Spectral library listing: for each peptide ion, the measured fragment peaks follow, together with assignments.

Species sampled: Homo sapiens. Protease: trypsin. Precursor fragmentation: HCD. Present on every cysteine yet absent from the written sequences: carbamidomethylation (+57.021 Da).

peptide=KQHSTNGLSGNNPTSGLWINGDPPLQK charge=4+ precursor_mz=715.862
117.057	11	?
129.102	23	y1-18
130.065	72	?
130.086	13	y1-17
132.080	52	b3^3+
147.113	13	y1
159.091	274	W immonium
171.112	12	int. GL
172.071	40	int. NG
187.086	38	?
228.133	25	int. IN
239.150	12	b2-18
255.148	22	?
257.160	32	b2
258.144	38	y2-17
272.176	44	int. LW-28
275.170	27	y2
287.097	23	int. NGD
291.683	79	y5^2+
300.169	21	int. LW
308.195	23	int. PPL
339.201	25	int. PLQ
411.215	12	?
419.730	13	?
433.726	37	b8^2+
436.256	63	int. PPLQ
454.265	130	?
479.561	10	b14^3+
485.306	86	y4
496.571	11	?
562.776	27	b11^2+
564.350	78	?
565.344	36	?
582.359	999	y5
611.284	23	b12-17^2+
619.788	52	b12^2+
642.324	12	int. PTSGLW
696.336	11	b6
722.339	21	?
753.348	27	b15-18^2+
754.400	32	y7
773.351	10	?
773.854	22	?
781.868	24	b16-18^2+
790.872	44	b16^2+
833.411	28	?
838.406	12	b17-18^2+
838.898	43	b17-17^2+
847.413	123	b17^2+
851.427	30	y8-17
866.448	28	b8
868.445	112	y8
909.951	10	?
917.929	10	?
918.964	11	?
922.937	13	?
926.450	13	?
931.448	24	b18-18^2+
940.449	64	b18^2+
981.527	28	y9
1238.583	24	b12
Match probability: 0.99

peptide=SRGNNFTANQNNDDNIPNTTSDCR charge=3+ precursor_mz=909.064
175.119	14	y1
178.053	10	?
212.103	35	int. PN
230.077	14	int. ND
243.110	11	int. NQ
244.141	16	b2
313.151	20	int. PNT
335.150	144	y2
415.206	19	b4
450.178	19	y3
459.148	27	int. NNDD
466.699	22	y8-18^2+
475.704	81	y8^2+
529.249	28	b5
537.210	55	y4
573.191	13	?
598.248	10	?
616.259	22	int. PNTTSD
638.257	61	y5
648.323	23	a6
659.797	10	b12^2+
676.318	86	b6
701.251	14	?
739.306	68	y6
759.355	12	b7-18
775.328	11	?
777.366	70	b7
804.377	11	?
814.824	17	?
815.290	10	?
820.408	19	a8
823.336	31	b15-17^2+
831.848	26	b15^2+
848.403	112	b8
853.349	60	y7
857.372	10	?
865.882	13	?
871.369	14	?
879.879	29	b16-17^2+
886.331	11	?
888.391	41	b16^2+
928.378	13	?
932.390	26	y8-18
933.375	39	y8-17
950.402	999	y8
962.446	53	b9
999.415	15	?
1063.484	23	y9
1090.505	47	b10
1177.529	25	y10
1204.547	34	b11
1292.555	15	y11
1407.585	12	y12
1433.619	11	b13
1747.777	11	a16
1758.750	10	b16-17
1775.771	23	b16
Match probability: 0.99